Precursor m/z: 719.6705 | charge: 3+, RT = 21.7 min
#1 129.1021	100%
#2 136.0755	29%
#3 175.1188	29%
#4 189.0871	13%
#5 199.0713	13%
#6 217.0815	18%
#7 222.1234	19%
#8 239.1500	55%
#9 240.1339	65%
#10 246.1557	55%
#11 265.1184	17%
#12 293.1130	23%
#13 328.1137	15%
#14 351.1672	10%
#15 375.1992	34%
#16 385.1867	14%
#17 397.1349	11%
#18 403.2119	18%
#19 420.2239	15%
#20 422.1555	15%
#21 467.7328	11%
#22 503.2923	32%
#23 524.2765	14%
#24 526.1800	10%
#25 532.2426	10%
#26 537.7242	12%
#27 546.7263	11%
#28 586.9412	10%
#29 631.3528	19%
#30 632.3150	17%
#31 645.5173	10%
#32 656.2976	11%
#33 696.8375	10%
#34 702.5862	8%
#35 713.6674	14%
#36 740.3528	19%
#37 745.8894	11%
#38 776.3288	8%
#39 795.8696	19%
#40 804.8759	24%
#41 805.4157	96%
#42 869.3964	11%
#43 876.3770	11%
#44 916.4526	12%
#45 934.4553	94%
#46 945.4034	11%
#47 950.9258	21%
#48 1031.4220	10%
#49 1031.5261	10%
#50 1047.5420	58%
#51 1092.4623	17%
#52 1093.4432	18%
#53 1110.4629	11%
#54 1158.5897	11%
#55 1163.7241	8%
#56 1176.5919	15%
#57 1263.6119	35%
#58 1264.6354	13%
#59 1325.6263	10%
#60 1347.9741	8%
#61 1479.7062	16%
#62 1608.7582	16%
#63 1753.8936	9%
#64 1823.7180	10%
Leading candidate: QKYEESQ(+0.98)SELESSQKEAR
Match confidence: 0.99
Mods: deamidation on Q7; Elemental formula: C88H141N25O38; Theoretical neutral mass: 2155.9869 Da; Matched intensity: 76%; Backbone bonds with an ion: 15 of 17; Stretches of unproven order: Q1-K2
Identified fragments: 136.0755 [imm Y] | 175.1188 [y1] | 189.0871 [int ES-CO] | 199.0713 [int ES-H2O] | 217.0815 [int ES] | 239.1500 [b2-H2O] | 240.1339 [b2-NH3] | 246.1557 [y2] | 265.1184 [int YE-CO] | 293.1130 [int YE] | 375.1992 [y3] | 403.2119 [y7++] | 420.2239 [b3] | 422.1555 [int YEE] | 467.7328 [y8++] | 503.2923 [y4] | 524.2765 [y9++] | 532.2426 [b4-NH3] | 546.7263 [b9-H2O++] | 631.3528 [y5] | 632.3150 [y11++] | 696.8375 [y12++] | 713.6674 [parent-H2O+++] | 740.3528 [y13++] | 795.8696 [y14-H2O++] | 804.8759 [y14++] | 805.4157 [y7] | 869.3964 [y15++] | 876.3770 [b7-H2O] | 916.4526 [y8-H2O] | 934.4553 [y8] | 950.9258 [y16++] | 1047.5420 [y9] | 1092.4623 [b9-H2O] | 1093.4432 [b9-NH3] | 1110.4629 [b9] | 1158.5897 [y10-H2O] | 1176.5919 [y10] | 1263.6119 [y11] | 1479.7062 [y13] | 1608.7582 [y14]

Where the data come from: The origin of the sample is Homo sapiens. Sample conditions: clinical group: histologically normal; time: fetal; material: heart; extract: basic reversed-phase peptide fractionation; method: basic reversed-phase fractionation, LTQ Orbitrap Elite; fraction: 20. Peptides were generated by digestion with trypsin. Fragmentation | HCD.